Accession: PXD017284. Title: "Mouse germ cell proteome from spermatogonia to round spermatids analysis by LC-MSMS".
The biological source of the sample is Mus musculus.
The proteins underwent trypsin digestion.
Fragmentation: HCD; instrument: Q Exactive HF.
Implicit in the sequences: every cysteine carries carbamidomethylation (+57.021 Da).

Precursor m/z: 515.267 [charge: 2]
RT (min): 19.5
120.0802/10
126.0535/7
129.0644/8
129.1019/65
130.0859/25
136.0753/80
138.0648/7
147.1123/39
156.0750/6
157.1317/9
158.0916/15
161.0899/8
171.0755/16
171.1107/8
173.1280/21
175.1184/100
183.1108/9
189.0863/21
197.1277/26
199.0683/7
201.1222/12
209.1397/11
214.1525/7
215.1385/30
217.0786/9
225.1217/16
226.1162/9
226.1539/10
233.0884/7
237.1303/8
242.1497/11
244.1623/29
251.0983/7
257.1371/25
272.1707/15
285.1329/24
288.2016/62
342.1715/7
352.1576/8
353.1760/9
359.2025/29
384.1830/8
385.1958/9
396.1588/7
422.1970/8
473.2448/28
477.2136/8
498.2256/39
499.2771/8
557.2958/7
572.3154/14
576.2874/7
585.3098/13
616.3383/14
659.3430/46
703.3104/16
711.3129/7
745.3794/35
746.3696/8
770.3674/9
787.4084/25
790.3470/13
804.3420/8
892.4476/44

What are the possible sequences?
#1 ELQSVNPSR | 99%

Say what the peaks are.
175.1184: y1, 359.2025: y3, 473.2448: y4, 237.1303: y4^2, 572.3154: y5, 659.3430: y6, 787.4084: y7, 557.2958: b5, 158.0916: y1-17, 342.1715: y3-17, 770.3674: y7-17, 385.1958: y7-18^2, 225.1217: b2-18, 353.1760: b3-18, 215.1385: a2

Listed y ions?
y1, y3, y4, y5, y6 and y7.

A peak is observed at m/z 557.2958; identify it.
Ion b5 is the peak at m/z 557.2958: the first 5 residues (ELQSV), charge 1+.

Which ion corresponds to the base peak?
m/z 175.1184 is identified as y1, representing the last residue (R), charge 1+.

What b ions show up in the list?
b5.